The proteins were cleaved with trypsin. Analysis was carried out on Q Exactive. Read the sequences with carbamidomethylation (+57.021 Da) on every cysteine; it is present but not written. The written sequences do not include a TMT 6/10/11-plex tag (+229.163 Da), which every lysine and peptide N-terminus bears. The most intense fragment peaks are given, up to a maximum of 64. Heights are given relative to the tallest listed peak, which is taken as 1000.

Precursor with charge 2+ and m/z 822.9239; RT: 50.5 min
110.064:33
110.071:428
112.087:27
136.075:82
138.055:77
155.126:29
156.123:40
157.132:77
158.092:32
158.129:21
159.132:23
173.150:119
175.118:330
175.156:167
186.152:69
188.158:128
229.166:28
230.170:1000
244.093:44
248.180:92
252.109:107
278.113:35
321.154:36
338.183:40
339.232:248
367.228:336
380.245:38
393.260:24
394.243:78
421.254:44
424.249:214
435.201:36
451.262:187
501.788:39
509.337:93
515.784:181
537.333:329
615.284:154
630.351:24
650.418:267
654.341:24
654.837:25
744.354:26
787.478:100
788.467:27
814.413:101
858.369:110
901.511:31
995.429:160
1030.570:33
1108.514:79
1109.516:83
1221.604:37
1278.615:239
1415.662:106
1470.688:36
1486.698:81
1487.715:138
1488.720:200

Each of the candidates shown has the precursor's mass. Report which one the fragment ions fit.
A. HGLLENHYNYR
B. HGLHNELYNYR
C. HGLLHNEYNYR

Answer C: HGLLHNEYNYR. The b and y ions that match come to 14 for A, 12 for B and 19 for C.

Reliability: very strong
Fragment ions: 175.12 = y1, 338.18 = y2, 615.28 = y4, 858.37 = y6, 995.43 = y7, 1108.51 = y8, 1221.60 = y9, 1278.62 = y10, 367.23 = b1, 424.25 = b2, 537.33 = b3, 650.42 = b4, 787.48 = b5, 394.24 = b5++, 901.51 = b6, 451.26 = b6++, 1030.57 = b7, 515.78 = b7++, 654.34 = b9++, 158.09 = y1-NH3, 321.15 = y2-NH3, 435.20 = y3-NH3, 339.23 = a1, 509.34 = a3, 814.41 = precursor-NH3++, 244.09 = internal NE, 252.11 = internal HN, 278.11 = internal YN, 421.25 = internal GLLH, 110.07 = imm. H, 112.09 = imm. R-NH3, 136.08 = imm. Y, 230.17 = whole tag, 654.84 = b9++ isotope, 1109.52 = y8 isotope